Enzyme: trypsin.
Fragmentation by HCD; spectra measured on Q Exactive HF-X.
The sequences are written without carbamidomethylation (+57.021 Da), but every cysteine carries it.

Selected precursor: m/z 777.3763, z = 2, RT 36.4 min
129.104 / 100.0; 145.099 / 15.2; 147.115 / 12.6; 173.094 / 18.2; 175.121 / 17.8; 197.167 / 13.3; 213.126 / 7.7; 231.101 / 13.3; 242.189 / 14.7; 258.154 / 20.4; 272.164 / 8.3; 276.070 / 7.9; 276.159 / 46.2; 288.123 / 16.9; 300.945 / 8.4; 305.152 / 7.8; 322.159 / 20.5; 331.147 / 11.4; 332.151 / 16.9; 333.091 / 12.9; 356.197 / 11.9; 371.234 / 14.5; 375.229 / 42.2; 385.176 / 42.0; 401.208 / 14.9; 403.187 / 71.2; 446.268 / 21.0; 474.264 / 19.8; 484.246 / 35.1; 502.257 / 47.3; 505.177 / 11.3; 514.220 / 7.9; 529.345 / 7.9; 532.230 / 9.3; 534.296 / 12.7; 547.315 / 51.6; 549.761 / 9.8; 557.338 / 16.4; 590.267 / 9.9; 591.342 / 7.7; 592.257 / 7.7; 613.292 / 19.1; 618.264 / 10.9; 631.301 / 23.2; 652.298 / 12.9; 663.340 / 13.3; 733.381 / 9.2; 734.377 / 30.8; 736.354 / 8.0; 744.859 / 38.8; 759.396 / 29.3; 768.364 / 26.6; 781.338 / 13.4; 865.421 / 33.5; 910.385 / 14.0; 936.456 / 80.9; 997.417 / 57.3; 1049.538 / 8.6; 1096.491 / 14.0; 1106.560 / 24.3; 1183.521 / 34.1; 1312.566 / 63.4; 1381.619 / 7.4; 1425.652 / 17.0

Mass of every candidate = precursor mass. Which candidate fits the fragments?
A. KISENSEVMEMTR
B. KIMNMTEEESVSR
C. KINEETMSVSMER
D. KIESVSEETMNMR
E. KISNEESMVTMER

D, which is KIESVSEETMNMR.

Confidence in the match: secure
Assignments: 175.121 = y1; 242.189 = b2; 371.234 = b3; 403.187 = internal-ESVS; 502.257 = b9^2; 529.345 = a5; 557.338 = b5; 652.298 = y5; 781.338 = y6; 910.385 = y7; 997.417 = y8; 1096.491 = y9; 1183.521 = y10; 1312.566 = y11; 1425.652 = y12